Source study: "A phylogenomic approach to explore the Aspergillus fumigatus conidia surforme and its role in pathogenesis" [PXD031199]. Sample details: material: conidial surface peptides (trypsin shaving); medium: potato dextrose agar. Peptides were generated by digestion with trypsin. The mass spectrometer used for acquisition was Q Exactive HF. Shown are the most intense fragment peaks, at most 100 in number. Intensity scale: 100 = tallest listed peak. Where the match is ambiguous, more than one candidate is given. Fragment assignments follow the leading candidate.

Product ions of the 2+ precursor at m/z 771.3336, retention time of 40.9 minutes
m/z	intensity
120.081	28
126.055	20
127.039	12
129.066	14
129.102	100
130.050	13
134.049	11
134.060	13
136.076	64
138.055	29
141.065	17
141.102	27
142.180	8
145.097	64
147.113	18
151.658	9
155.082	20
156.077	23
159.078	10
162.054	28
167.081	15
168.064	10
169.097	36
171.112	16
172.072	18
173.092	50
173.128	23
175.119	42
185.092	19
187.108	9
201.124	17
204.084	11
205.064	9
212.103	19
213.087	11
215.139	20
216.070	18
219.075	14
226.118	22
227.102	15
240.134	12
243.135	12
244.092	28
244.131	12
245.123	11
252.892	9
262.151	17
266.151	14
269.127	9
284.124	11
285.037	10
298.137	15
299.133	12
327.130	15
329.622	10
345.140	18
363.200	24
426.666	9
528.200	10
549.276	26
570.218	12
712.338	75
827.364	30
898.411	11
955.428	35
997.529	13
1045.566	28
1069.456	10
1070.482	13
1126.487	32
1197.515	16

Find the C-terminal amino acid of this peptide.
Arginine, i.e. R.

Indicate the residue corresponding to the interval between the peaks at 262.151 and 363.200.
The distance between the peaks is 101.049, which fits the residue mass of threonine (T), 101.048.

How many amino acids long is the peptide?
Residues: 15.

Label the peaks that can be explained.
175.119 (y1 +R) | 262.151 (y2 +S) | 363.200 (y3 +T) | 549.276 (y4 +W) | 712.338 (y5 +Y) | 827.364 (y6 +D) | 898.411 (y7 +A) | 955.428 (y8 +G) | 1069.456 (y9 +N) | 1126.487 (y10 +G) | 1197.515 (y11 +A) | 173.092 (b2 +TA) | 345.140 (b4 +GD) | 245.123 (y2-17) | 155.082 (b2-18) | 212.103 (b3-18) | 327.130 (b4-18) | 570.218 (b7-17) | 145.097 (a2) | 244.092 (int. AGD) | 136.076 (Imm-Y)

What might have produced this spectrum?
{"TAGDAGNGADYWTSR": 0.99}

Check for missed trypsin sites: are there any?
No missed cleavages.